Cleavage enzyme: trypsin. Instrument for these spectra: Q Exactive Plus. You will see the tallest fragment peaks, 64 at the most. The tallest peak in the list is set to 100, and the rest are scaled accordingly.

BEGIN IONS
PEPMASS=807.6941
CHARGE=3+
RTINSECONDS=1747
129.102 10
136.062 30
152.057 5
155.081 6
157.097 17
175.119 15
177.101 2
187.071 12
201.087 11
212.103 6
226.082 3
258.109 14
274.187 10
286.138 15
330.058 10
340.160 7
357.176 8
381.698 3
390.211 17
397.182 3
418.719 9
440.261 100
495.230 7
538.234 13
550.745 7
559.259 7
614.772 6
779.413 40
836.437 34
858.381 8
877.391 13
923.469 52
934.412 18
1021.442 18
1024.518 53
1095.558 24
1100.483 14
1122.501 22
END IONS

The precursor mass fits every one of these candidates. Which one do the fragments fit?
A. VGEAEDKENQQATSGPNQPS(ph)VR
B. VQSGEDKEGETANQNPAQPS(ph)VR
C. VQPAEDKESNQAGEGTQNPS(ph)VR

A fits best. b and y ions that find a matching peak: 14 for A, 3 for B and 3 for C.

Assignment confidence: firm
Annotated peaks:
129.102 → a2
155.081 → internal GP
157.097 → b2
175.119 → y1
187.071 → internal GE
201.087 → internal EA
212.103 → internal PN
258.109 → internal GEA
274.187 → y2
286.138 → b3
340.160 → internal PNQ
357.176 → b4
390.211 → y7-H3PO4 2+
397.182 → internal GPNQ
418.719 → y8-H3PO4 2+
440.261 → y4-H3PO4
538.234 → y4
550.745 → b10 2+
614.772 → b11 2+
779.413 → y7-H3PO4
836.437 → y8-H3PO4
858.381 → b8
877.391 → y7
923.469 → y9-H3PO4
934.412 → y8
1021.442 → y9
1024.518 → y10-H3PO4
1095.558 → y11-H3PO4
1100.483 → b10
1122.501 → y10